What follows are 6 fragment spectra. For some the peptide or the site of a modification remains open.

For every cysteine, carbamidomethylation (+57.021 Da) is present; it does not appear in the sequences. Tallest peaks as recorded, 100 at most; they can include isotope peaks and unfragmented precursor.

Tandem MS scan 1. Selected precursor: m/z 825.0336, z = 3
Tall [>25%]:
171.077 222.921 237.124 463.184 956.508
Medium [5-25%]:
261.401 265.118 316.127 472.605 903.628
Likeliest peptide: (pyro)-QSYTSSNNSNSNSYPLENNNKK [0.60]
Neutral mass: 2472.079 Da
Peak labels: a2 (171.077), YT-CO internal (237.124), YT internal (265.118), SNN internal (316.127), b4 (463.184), y8 (956.508)

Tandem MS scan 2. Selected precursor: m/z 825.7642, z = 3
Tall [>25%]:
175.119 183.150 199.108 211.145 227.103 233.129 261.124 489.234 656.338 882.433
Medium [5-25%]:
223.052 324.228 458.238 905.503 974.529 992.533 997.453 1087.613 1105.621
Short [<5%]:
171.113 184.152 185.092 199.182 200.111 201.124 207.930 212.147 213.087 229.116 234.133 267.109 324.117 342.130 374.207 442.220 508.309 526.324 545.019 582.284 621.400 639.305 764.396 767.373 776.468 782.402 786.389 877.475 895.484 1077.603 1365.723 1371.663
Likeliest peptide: PLITTIHESLPYIDPEPTPADR [0.99]
Modified residues: none | Chemical formula: C112H175N27O36 | Monoisotopic mass: 2474.2693 Da | Bonds covered: 13 of 21 | Organism: Sordaria macrospora | Neutral mass: 2474.271 Da
Peak labels: PT-CO internal (171.113), y1 (175.119), a2 (183.150), a2 13C (184.152), DP-CO internal (185.092), PT internal (199.108), PT internal 13C (200.111), SL internal (201.124), b2 (211.145), b2 13C (212.147), DP internal (213.087), PE internal (227.103), ID internal (229.116), PY-CO internal (233.129), PY-CO internal 13C (234.133), PY internal (261.124), HE internal (267.109), DPE-H2O internal (324.117), b3 (324.228), DPE internal (342.130), LPY internal (374.207), y4 (458.238), PYID internal (489.234), b5-H2O (508.309), b5 (526.324), b6-H2O (621.400), y6-NH3 (639.305), y6 (656.338), y7-H2O (767.373), b7 (776.468), y8 (882.433), b8 (905.503), b9-H2O (974.529), b9 (992.533), y9 (997.453), b10-H2O (1087.613), b10 (1105.621), b12 (1365.723)

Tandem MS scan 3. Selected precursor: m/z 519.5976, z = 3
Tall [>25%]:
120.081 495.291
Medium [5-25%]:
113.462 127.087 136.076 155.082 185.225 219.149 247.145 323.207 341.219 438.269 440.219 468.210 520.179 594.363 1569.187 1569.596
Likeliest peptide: ACEDAGIVFVGPPPK [0.90]
Modified residues: only the fixed ones | Chemical formula: C70H109N17O21S | Monoisotopic mass: 1555.7705 Da | Bonds covered: 4 of 14 | Organism: Sordaria macrospora | Neutral mass: 1555.771 Da
Peak labels: F immonium (120.081), GP-CO internal (127.087), GP internal (155.082), VF-CO internal (219.149), VF internal (247.145), y3-H2O (323.207), y3 (341.219), y4 (438.269), y5 (495.291), y6 (594.363)

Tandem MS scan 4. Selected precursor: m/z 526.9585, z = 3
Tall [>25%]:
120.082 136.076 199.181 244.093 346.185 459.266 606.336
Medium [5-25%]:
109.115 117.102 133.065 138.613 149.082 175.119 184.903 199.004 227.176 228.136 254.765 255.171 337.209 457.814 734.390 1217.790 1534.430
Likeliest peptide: LLIDGAYVQFLGNR [0.90]
Modified residues: none | Chemical formula: C73H115N19O20 | Monoisotopic mass: 1577.8566 Da | Bonds covered: 6 of 13 | Organism: Sordaria macrospora | Neutral mass: 1577.854 Da
Peak labels: F immonium (120.082), Y immonium (136.076), y1 (175.119), a2 (199.181), b2 (227.176), VQ internal (228.136), DGA internal (244.093), y3 (346.185), y4 (459.266), y5 (606.336), y6 (734.390)

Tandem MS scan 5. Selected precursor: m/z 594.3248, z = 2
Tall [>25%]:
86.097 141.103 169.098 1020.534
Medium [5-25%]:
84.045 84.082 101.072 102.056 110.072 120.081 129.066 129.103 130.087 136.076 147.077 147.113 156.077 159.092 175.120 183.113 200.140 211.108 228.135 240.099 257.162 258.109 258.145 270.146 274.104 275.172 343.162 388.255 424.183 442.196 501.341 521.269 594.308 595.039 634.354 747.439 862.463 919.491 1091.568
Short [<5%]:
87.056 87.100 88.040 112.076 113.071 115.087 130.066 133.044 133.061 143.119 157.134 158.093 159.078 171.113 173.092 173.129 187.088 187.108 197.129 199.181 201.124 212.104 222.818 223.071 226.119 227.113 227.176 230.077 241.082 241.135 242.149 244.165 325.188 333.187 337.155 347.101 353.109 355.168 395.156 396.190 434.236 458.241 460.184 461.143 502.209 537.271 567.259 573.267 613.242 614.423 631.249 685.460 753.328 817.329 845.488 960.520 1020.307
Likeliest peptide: LNDCAILIQK [0.99]
Modified residues: only the fixed ones | Chemical formula: C51H90N14O16S | Monoisotopic mass: 1186.6380 Da | Bonds covered: 8 of 9 | Organism: Sordaria macrospora | Neutral mass: 1186.635 Da
Peak labels: Q-NH3 immonium (84.045), K-NH3 immonium (84.082), L/I immonium (86.097), N immonium (87.056), L/I immonium 13C (87.100), D immonium (88.040), Q immonium (101.072), y1-H2O (129.103), y1-NH3 (130.087), C(cam) immonium (133.044), y1 (147.113), a2 (200.140), b2-NH3 (211.108), b2 (228.135), y2-H2O (257.162), y2-NH3 (258.145), y2 (275.172), b3 (343.162), DCA internal (347.101), y3 (388.255), CAIL internal (458.241), DCAI internal (460.184), NDCA internal (461.143), y4 (501.341), y5 (614.423), y6 (685.460), y7 (845.488), y8 (960.520)

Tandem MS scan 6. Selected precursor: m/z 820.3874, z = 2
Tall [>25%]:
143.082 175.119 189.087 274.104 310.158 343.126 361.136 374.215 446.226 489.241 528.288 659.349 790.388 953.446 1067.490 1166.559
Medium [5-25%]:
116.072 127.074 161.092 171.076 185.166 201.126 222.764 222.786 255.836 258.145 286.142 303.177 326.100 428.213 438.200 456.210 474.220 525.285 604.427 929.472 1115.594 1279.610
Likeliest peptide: STGDIVNYMAVDAQR [0.99]
Modified residues: none | Chemical formula: C68H110N20O25S | Monoisotopic mass: 1638.7672 Da | Bonds covered: 11 of 14 | Organism: Sordaria macrospora | Neutral mass: 1638.760 Da
Peak labels: a2 (161.092), b2-H2O (171.076), y1 (175.119), b2 (189.087), TGD internal (274.104), GDI internal (286.142), y2 (303.177), b4-H2O (343.126), b4 (361.136), y3 (374.215), a5 (446.226), b5-H2O (456.210), b5 (474.220), y4 (489.241), y6 (659.349), y7 (790.388), y8 (953.446), y9 (1067.490), y10 (1166.559)

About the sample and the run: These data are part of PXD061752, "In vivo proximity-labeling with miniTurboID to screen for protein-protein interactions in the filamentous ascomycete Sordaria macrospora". The sample was obtained from Sordaria macrospora. Proximity labeling (BioID) with a smaller miniTurboID biotin ligase was tested in the filamentous fungus Sordaria macrospora, using the STRIPAK interactor SCI1 as bait. Strains expressing SCI1-TurboID, SCI1-miniTurboID (complementing a sci1 deletion) or free TurboID (control) were grown in three biological replicates, and biotinylated proteins were enriched and identified by label-free LC-MS. Proteolysis was carried out with trypsin. Instrument of acquisition: Q Exactive HF. Processing: isotope clusters collapsed and converted to charge 1; other peaks left as measured.